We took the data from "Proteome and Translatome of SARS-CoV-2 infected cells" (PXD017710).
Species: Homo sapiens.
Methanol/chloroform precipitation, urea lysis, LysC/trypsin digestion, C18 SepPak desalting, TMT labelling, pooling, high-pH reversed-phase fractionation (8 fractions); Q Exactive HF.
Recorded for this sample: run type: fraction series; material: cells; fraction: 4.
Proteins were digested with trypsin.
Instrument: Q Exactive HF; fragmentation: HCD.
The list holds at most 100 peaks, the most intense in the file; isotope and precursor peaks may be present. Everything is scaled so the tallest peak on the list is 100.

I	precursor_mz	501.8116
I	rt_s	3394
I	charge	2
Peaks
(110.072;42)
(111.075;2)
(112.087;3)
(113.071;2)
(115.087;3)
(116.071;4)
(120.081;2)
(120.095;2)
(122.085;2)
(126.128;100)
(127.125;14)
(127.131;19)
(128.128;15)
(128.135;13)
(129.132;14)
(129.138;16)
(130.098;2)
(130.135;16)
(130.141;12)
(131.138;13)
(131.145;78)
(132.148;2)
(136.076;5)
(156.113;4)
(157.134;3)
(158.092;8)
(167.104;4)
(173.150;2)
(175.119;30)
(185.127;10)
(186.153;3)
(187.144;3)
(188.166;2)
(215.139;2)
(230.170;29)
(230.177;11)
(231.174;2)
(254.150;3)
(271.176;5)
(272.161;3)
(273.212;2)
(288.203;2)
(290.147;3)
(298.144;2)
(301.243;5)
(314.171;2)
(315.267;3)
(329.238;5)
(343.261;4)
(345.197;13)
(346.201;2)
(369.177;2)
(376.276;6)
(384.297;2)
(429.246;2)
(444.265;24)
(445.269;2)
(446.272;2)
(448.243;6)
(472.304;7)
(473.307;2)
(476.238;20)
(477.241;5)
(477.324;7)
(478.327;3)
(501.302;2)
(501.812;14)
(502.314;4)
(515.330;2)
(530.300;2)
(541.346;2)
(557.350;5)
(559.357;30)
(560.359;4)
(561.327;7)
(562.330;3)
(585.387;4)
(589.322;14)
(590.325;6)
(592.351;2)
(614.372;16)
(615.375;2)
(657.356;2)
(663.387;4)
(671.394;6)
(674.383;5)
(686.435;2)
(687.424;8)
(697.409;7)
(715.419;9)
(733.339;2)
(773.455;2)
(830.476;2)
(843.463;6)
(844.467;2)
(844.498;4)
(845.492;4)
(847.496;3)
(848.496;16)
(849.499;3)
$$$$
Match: (tmt)-VDLGTLR [99%]
Mods: a TMT 6/10/11-plex tag on the N-terminus
Precursor error: +1.4 ppm
Explained intensity: 64%
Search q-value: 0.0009
Protein: HLA class I histocompatibility antigen, A alpha chain (HLA-A, P04439)
Position in protein: 100-106
Measured neutral mass: 1001.609 Da
Order taken from the database: none
Peak annotations: y1 175.119, y2 288.203, y5 559.357, y6 674.383, b1 329.238, b2 444.265, b3 557.350, b4 614.372, b5 715.419, y1-NH3 158.092, y2-NH3 271.176, y4-NH3 429.246, y5-H2O 541.346, y6-NH3 657.356, b5-H2O 697.409, a1 301.243, a5 687.424, p++ 501.812, internal LGT-H2O 254.150, internal LGT 272.161, imm(R-NH3) 112.087, intact tag 230.170, reporter ion 126.128, reporter ion 127.125, reporter ion 127.131, reporter ion 128.128, reporter ion 128.135, reporter ion 129.132, reporter ion 129.138, reporter ion 130.135, reporter ion 130.141, reporter ion 131.138, reporter ion 131.145, reporter ion isotope 132.148, intact tag isotope 231.174, b2 isotope 445.269, p++ isotope 502.314, y5 isotope 560.359, b4 isotope 615.375